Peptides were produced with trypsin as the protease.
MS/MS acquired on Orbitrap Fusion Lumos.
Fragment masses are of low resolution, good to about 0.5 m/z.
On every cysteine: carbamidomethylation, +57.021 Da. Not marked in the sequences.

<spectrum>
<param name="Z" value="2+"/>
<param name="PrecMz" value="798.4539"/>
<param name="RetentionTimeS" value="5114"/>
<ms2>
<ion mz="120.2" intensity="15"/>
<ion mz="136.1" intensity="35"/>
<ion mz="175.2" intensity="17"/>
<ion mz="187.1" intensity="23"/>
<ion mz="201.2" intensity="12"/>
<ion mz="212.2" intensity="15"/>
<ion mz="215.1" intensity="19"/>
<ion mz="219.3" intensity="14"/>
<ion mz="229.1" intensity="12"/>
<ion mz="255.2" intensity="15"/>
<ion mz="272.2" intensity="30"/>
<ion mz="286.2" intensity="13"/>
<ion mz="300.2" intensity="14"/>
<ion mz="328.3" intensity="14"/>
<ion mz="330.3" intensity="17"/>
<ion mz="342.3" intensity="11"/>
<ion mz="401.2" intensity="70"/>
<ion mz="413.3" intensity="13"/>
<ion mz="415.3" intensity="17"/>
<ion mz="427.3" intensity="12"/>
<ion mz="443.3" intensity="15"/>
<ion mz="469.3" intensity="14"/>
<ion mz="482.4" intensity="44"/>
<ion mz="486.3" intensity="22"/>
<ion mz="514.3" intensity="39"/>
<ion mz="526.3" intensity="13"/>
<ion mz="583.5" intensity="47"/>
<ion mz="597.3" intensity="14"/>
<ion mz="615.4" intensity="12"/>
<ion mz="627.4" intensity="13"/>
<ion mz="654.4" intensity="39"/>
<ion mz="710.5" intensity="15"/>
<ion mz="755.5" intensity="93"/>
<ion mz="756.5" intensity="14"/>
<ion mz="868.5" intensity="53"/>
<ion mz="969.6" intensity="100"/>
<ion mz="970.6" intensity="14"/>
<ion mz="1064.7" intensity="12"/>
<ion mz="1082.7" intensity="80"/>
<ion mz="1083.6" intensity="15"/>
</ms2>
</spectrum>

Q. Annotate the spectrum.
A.
175.2	y1 +R
272.2	y2 +P
482.4	y4 +PI
583.5	y5 +T
654.4	y6 +A
755.5	y7 +T
868.5	y8 +L
969.6	y9 +T
1082.7	y10 +L
187.1	b2 +AD
286.2	b3 +V
401.2	b4 +D
514.3	b5 +I
627.4	b6 +L
255.2	y2-17
1064.7	y10-18
710.5	b7-18
486.3	a5
756.5	y7+i
970.6	y9+i
1083.6	y10+i

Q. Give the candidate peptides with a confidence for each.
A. ADVDILTLTATPIPR [very strong]